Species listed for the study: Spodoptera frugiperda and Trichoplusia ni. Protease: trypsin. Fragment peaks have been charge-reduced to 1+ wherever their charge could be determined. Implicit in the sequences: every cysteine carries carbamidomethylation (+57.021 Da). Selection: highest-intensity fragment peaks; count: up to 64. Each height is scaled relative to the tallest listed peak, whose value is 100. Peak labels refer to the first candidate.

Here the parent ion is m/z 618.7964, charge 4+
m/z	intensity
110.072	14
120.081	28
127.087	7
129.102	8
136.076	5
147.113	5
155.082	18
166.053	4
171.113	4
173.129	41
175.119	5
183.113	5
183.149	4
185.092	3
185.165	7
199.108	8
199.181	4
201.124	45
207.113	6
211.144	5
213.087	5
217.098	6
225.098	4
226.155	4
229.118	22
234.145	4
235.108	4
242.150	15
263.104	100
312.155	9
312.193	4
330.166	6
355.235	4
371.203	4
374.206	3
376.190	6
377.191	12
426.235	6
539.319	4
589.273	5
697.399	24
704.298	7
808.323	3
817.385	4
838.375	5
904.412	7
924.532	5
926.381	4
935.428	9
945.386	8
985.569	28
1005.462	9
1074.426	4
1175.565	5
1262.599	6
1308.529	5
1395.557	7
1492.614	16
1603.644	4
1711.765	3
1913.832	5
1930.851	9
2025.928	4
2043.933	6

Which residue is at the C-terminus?
K = lysine.

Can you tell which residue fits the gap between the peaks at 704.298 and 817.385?
The gap equals 113.087 and corresponds to leucine or isoleucine (L/I), which has a residue mass of 113.084.

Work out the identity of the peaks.
y1 at 147.113, y2 at 234.145, y3 at 371.203, y4 at 589.273, y5 at 704.298, y6 at 817.385, y7 at 904.412, y8 at 1005.462, y10 at 1175.565, y11 at 1262.599, y17 at 1930.851, y18 at 2043.933, b2 at 229.118, b3 at 330.166, y1-H2O at 129.102, y15-H2O at 1711.765, y17-NH3 at 1913.832, y18-H2O at 2025.928, b3-H2O at 312.155, a2 at 201.124, imm. H at 110.072

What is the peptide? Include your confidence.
{"VETVLSNENSHSGITSLDW(diox)HSK": "90%"}

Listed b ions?
b2 and b3.